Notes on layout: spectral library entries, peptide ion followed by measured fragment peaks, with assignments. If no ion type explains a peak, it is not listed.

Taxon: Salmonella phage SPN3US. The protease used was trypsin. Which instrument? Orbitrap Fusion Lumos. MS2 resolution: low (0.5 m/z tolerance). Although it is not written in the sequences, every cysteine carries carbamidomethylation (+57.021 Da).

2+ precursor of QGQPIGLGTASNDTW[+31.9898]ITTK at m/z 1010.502
```text
101.06 : 248 (a1)
129.13 : 362 (y1-18)
147.19 : 402 (y1)
169.13 : 276 (b2-17)
186.09 : 354 (b2)
230.15 : 185 (y2-18)
248.26 : 197 (y2)
296.21 : 402 (b3-18)
297.13 : 999 (b3-17)
314.16 : 919 (b3)
349.20 : 488 (y3)
411.27 : 204 (b4)
445.28 : 133 (y4-17)
462.35 : 443 (y4)
506.26 : 208 (b5-18)
507.26 : 209 (b5-17)
564.33 : 413 (b6-17)
680.45 : 284 (y5)
733.41 : 238 (b8-18)
751.38 : 135 (b8)
781.48 : 430 (y6)
854.12 : 321 (y16^2+)
895.52 : 146 (a10)
905.47 : 181 (b10-18)
946.71 : 166 (y18^2+)
992.50 : 398 (b11-18 or y8-18)
1001.54 : 375 (precursor-18^2+)
1097.49 : 445 (y9)
1168.62 : 158 (y10)
```
Probability correct: 90%